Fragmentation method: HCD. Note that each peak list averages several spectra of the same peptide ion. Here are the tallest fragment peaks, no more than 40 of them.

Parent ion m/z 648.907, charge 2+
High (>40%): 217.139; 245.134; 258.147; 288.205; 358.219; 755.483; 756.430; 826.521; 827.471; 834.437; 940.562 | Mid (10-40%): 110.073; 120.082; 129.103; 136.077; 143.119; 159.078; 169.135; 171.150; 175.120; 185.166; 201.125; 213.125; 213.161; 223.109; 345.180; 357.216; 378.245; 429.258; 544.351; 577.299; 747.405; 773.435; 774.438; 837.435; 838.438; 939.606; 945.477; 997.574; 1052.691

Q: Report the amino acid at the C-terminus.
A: R, that is, arginine.

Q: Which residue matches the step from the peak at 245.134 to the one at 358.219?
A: Peak-to-peak difference 113.085; matches leucine or isoleucine (L/I), residue mass 113.084.

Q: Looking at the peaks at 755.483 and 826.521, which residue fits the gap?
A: A residue mass of 71.037, that of alanine (A), matches the observed gap of 71.038.

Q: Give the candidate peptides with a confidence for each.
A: LMLLAPIIKER 0.99

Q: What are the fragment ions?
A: y6 (755.483), b2 (245.134), y7 (826.521), a2 (217.139), b3 (358.219), y8 (939.606), y1 (175.120), y9 (1052.691), y6^2 (378.245), int. MLLA (429.258)